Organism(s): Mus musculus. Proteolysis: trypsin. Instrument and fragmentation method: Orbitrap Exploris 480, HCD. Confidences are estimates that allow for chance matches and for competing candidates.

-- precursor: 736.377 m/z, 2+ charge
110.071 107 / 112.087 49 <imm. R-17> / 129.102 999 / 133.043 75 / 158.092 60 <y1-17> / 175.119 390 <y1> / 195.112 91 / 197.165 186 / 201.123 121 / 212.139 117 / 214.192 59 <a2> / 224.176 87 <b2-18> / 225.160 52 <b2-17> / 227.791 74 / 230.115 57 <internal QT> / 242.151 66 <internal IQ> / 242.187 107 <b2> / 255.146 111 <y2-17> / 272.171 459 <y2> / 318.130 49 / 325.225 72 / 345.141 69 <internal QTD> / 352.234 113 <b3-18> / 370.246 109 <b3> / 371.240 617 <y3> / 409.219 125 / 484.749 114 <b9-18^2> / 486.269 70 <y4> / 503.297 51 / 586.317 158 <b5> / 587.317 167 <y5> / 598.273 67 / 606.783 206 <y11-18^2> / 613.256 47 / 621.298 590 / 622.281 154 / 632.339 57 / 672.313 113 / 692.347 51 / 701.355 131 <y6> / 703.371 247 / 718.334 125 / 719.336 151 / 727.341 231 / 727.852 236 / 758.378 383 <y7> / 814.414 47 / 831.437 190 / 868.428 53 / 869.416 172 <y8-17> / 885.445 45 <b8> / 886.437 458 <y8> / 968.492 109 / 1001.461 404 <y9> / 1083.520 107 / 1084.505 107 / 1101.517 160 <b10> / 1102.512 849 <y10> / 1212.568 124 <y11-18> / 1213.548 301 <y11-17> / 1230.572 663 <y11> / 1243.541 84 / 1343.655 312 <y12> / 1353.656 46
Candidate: KIQTDQGNTDVPR
Probability correct: 0.99
Close rivals: n/a
Modifications: none | Chemical formula: C60H102N20O23 | Calculated mass: 1470.7427 Da | Explained intensity: 59% | Cleavages seen: 12 of 12 | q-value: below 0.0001 | Residues the ladder does not order: none
Another precursor seems to contribute: EVC[+57.0215]DHQAEQLSR (2+, m/z 736.33): y4 503.297 | y5 632.339 | y6 703.371 | y7 831.437 | y8 968.492 | y9 1083.520 | y10 1243.541